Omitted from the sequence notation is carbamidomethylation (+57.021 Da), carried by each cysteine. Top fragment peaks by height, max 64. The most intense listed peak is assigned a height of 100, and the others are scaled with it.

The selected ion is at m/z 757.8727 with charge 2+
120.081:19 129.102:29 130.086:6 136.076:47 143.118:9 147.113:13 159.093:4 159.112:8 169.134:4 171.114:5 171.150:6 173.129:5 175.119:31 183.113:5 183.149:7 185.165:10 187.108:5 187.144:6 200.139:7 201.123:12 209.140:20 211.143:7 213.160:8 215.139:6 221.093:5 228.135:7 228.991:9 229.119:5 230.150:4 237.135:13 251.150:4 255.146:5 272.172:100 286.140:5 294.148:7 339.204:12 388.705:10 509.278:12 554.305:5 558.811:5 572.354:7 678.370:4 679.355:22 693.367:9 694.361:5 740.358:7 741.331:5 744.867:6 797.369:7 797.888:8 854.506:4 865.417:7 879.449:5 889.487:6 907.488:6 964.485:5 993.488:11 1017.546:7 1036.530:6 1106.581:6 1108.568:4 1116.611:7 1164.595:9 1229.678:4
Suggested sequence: YGSTLNNSWGFIR
Match confidence: confident
Elemental formula: C69H99N19O20; Precursor mass error: -0.3 ppm; Bond coverage: 6 of 12; Observed mass: 1513.731 Da; Residues whose order the peaks leave open: Y1-G2, S3-T4, N7-S8, W9-I12
Peak assignments: 120.081 (immonium F), 136.076 (immonium Y), 159.093 (immonium W), 175.119 (y1), 221.093 (b2), 678.370 (y5), 879.449 (y7), 993.488 (y8), 1106.581 (y9)

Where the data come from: Sample details: organism: Metallosphaera javensis and Candidatus Micrarchaeota ARM-1; material: whole cells; treatment: co-culture with symbiont ARM-1. Digest: trypsin. Which instrument and fragmentation? Orbitrap Exploris 480 and HCD.